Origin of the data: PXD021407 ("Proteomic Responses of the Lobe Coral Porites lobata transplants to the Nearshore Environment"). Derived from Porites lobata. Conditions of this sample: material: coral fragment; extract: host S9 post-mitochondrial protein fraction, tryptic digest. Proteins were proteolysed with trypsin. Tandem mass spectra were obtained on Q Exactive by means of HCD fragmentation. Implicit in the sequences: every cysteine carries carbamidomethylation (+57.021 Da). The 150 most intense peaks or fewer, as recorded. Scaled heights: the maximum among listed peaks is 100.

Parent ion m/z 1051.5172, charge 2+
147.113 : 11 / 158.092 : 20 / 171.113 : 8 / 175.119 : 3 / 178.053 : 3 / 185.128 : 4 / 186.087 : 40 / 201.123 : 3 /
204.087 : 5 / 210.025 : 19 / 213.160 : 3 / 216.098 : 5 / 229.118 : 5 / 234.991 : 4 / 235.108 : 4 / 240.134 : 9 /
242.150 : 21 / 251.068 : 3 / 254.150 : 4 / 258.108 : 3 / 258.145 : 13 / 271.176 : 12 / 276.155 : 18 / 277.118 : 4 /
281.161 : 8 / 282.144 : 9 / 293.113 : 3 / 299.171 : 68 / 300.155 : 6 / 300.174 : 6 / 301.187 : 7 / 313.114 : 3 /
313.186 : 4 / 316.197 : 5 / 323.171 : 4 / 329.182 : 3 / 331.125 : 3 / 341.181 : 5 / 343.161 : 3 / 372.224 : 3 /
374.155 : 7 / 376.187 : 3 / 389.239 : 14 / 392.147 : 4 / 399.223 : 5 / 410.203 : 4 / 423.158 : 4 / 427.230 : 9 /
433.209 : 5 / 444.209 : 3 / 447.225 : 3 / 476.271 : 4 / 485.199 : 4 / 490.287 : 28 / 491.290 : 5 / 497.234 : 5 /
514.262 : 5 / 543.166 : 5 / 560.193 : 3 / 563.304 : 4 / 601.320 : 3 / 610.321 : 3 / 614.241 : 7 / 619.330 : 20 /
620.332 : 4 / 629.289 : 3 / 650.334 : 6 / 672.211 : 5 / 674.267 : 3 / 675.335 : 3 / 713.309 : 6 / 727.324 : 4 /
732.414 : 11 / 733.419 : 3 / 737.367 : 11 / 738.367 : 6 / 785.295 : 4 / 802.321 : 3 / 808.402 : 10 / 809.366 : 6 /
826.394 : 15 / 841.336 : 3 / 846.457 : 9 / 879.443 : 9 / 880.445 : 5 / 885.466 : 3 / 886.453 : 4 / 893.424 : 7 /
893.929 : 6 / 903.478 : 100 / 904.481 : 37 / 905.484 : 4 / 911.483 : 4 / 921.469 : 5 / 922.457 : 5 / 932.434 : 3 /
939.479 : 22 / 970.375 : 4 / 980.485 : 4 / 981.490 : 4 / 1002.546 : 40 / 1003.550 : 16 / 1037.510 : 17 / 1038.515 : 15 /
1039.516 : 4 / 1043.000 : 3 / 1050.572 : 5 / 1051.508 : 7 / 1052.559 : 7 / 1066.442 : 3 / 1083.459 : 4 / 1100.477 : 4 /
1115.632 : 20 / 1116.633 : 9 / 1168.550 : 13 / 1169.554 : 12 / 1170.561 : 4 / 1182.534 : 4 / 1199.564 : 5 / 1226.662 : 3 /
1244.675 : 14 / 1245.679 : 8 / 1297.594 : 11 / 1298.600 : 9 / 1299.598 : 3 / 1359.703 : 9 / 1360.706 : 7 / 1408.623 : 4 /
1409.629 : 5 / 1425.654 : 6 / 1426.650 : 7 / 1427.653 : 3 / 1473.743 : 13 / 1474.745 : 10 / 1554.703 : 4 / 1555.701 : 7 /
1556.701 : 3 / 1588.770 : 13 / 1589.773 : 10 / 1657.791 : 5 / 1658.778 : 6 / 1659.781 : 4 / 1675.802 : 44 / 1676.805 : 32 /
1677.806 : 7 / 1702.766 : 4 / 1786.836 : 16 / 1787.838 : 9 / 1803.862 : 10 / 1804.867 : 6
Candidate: NALQSDNDELVGNLETLEK
Assignment confidence: secure, 99%
Modifications: none | Chemical formula: C87H144N24O36 | Monoisotopic mass: 2101.0175 Da | Share of listed intensity explained: 65% | Bond coverage: 17 of 18 | Source protein: Myosin heavy chain (PLOB_00043464, A0ABN8PK59) | Residues: 1210-1228 | Organism: Porites lobata | Order taken from the database: N1-A2
Assignments:
147.113 y1
158.092 a2
185.128 internal AL
186.087 b2
213.160 internal LV
216.098 internal QS
242.150 internal LQ
258.145 y2-H2O
271.176 a3
276.155 y2
281.161 b3-H2O
282.144 b3-NH3
299.171 b3
300.174 b3 13C
313.114 internal QSD-H2O
313.186 internal ALQ
329.182 internal LQS
331.125 internal QSD
389.239 y3
399.223 internal ELVG
410.203 b4-NH3
427.230 b4
444.209 internal LQSD
490.287 y4
491.290 y4 13C
497.234 b5-NH3
514.262 b5
601.320 y5-H2O
619.330 y5
620.332 y5 13C
629.289 b6
732.414 y6
733.419 y6 13C
841.336 b8-NH3
846.457 y7
885.466 y8-H2O
886.453 y8-NH3
893.424 y16-H2O++
893.929 y16-H2O++ 13C
903.478 y8
904.481 y8 13C
905.484 y8 13C2
970.375 b9-NH3
1002.546 y9
1003.550 y9 13C
1083.459 b10-NH3
1100.477 b10
1115.632 y10
1116.633 y10 13C
1182.534 b11-NH3
1199.564 b11
1226.662 y11-H2O
1244.675 y11
1245.679 y11 13C
1359.703 y12
1360.706 y12 13C
1473.743 y13
1474.745 y13 13C
1588.770 y14
1589.773 y14 13C
1657.791 y15-H2O
1658.778 y15-NH3
1659.781 y15-NH3 13C
1675.802 y15
1676.805 y15 13C
1677.806 y15 13C2
1786.836 y16-NH3
1787.838 y16-NH3 13C
1803.862 y16
1804.867 y16 13C